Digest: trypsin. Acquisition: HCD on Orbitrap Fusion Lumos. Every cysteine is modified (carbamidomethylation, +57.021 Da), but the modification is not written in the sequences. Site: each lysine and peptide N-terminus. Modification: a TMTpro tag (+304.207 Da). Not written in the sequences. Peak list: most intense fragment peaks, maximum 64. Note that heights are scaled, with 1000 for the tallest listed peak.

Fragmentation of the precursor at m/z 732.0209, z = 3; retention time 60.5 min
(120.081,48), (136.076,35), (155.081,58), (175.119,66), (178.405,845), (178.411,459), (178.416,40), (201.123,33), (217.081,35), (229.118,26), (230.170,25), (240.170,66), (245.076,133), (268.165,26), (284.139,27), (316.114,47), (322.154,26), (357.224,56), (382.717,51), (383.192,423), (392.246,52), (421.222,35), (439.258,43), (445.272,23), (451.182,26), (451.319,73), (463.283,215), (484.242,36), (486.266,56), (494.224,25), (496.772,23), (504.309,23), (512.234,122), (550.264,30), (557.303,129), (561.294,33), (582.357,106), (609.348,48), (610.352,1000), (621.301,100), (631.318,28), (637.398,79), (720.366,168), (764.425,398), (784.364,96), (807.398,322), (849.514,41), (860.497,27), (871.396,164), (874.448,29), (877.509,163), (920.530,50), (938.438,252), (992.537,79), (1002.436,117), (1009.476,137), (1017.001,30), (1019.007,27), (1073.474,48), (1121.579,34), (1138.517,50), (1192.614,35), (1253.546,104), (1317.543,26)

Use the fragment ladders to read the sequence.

A neutral mass of 2193.041 Da follows from the precursor at m/z 732.0209 with charge 3+.

y ions in order from the C-terminus, measured from water plus a proton (19.018):
y1 175.119: +156.101 = R
y2 322.154: +147.035 = M(+15.99)
y3 421.222: +99.068 = V
y4 550.264: +129.042 = E
y5 621.301: +71.037 = A
y6 784.364: +163.063 = Y
y7 871.396: +87.032 = S
y8 1002.436: +131.040 = M
y9 1073.474: +71.038 = A
y11 1317.543: +244.069 = a gap, perhaps D + E, or M(+15.99) + P
Step from the final y ion to the whole peptide (MH+): 876.51 = unidentified residues

b ions, from the N-terminus, starting at a proton (1.007):
b1 392.246: +391.239 = S with the terminal +304.21
b2 463.283: +71.037 = A
b3 610.352: +147.069 = F
b5 764.425: +154.073 = a gap, perhaps G + P
b6 877.509: +113.084 = L/I
b7 992.537: +115.028 = D
b8 1121.579: +129.042 = E
b9 1192.614: +71.035 = A

Putting the steps together: SAF[154.073 Da]LDEAMSYAEVM(+15.99)R. This is not a full sequence. Each L may be isoleucine.

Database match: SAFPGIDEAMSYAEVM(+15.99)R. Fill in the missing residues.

- PG: calculated 154.074, observed 154.073
The peptide's calculated mass is 2193.041 Da.

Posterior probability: 99%
Matched peaks:
120.081  imm. F
136.076  imm. Y
155.081  int. PG
175.119  y1
201.123  int. ID-CO
217.081  int. DE-CO
229.118  int. ID
245.076  int. DE
268.165  int. PGI
316.114  int. DEA
322.154  y2
357.224  y3-CH4SO
383.192  int. PGID
392.246  b1
421.222  y3
445.272  b2-H2O
451.182  int. SYAE
463.283  b2
486.266  y4-CH4SO
512.234  int. PGIDE
550.264  y4
557.303  y5-CH4SO
582.357  a3
610.352  b3
621.301  y5
720.366  y6-CH4SO
764.425  b5
784.364  y6
807.398  y7-CH4SO
849.514  a6
871.396  y7
877.509  b6
938.438  y8-CH4SO
992.537  b7
1002.436  y8
1009.476  y9-CH4SO
1073.474  y9
1121.579  b8
1138.517  y10-CH4SO
1192.614  b9
1253.546  y11-CH4SO
1317.543  y11